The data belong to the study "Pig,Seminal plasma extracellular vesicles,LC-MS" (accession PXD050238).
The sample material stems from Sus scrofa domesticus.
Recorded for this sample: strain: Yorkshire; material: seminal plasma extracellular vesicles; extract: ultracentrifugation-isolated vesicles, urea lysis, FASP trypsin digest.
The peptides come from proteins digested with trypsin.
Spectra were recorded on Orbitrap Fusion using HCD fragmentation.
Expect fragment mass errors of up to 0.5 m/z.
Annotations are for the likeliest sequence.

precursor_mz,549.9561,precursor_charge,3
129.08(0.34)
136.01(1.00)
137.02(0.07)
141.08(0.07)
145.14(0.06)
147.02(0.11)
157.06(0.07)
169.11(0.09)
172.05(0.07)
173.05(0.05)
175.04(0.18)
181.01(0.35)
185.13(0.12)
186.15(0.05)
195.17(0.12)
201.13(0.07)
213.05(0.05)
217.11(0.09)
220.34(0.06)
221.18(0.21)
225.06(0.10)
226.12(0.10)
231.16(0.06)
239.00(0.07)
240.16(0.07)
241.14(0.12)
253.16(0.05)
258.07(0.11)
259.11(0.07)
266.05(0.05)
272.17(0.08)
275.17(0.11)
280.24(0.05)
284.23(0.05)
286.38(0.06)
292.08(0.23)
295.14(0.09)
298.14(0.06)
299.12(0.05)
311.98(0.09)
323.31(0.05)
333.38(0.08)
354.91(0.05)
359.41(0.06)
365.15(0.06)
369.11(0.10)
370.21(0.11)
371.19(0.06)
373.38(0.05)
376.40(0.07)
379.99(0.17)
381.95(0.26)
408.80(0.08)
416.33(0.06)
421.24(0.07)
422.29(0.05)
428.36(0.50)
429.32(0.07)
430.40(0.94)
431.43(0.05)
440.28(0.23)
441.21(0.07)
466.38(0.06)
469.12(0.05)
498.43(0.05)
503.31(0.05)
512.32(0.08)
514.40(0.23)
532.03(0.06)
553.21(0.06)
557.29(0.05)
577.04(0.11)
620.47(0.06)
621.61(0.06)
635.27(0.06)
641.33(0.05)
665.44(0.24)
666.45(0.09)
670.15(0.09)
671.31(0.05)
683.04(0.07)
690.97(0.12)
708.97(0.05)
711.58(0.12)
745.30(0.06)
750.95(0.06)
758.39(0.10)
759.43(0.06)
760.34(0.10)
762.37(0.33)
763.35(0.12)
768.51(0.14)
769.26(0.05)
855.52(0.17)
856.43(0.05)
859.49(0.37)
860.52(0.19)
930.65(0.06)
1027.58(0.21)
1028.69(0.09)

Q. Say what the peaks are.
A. imm(Y) 136.01, y1-H2O 157.06, y1 175.04, y2 272.17, b2 292.08, y6++ 333.38, y7++ 381.95, y8++ 430.40, y4 440.28, y4 13C 441.21, y10++ 514.40, y6 665.44, y6 13C 666.45, y7 762.37, y7 13C 763.35, y8 859.49, y8 13C 860.52, y9 930.65, y10 1027.58, y10 13C 1028.69

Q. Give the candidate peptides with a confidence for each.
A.
1) YQEEAPAPPPKPAPR [0.99]

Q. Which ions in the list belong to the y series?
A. y1, y2, y4, y6, y7, y8, y9 and y10.